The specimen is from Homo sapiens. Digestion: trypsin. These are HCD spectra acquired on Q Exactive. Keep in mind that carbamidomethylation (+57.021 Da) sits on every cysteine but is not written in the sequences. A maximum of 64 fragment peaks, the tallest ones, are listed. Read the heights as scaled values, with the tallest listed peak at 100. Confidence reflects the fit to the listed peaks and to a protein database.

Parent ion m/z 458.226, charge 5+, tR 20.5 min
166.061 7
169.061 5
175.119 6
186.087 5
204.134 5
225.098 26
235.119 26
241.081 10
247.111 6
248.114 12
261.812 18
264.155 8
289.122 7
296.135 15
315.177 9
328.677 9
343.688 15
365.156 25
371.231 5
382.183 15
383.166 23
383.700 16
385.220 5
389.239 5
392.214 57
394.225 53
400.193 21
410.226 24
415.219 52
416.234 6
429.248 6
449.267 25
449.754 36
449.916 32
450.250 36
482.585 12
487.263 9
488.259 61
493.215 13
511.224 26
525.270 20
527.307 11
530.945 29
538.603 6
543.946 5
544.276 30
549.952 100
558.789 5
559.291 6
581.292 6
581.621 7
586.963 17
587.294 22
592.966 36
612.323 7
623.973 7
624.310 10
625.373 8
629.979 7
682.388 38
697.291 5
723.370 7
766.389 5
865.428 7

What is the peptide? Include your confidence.
HSASQEGQDTIRGHPGPSRGGR (99%)

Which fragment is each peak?
ion	m/z
y1	175.119
int GQ	186.087
b2	225.098
int HP	235.119
b5-H2O^2	247.111
y8^3	261.812
b3	296.135
y6^2	315.177
y7^2	343.688
b4-H2O	365.156
b4	383.166
y8-NH3^2	383.700
y8^2	392.214
y12^3	416.234
y13^3	449.916
y13^3 M+1	450.250
y14^3	488.259
b5-H2O	493.215
b5	511.224
y15^3	530.945
y16^3	549.952
y11-NH3^2	558.789
y11-NH3^2 M+1	559.291
y17^3	592.966
y6-NH3	612.323
b7	697.291
y14-NH3^2	723.370
y8-NH3	766.389

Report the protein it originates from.
Filaggrin (FLG, P20930), residues 2128 to 2149.

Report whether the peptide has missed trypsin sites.
2 found, after R12 and R19.

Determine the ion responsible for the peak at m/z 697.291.
Peak at m/z 697.291, assigned b7: the first 7 residues (HSASQEG), charge 1+.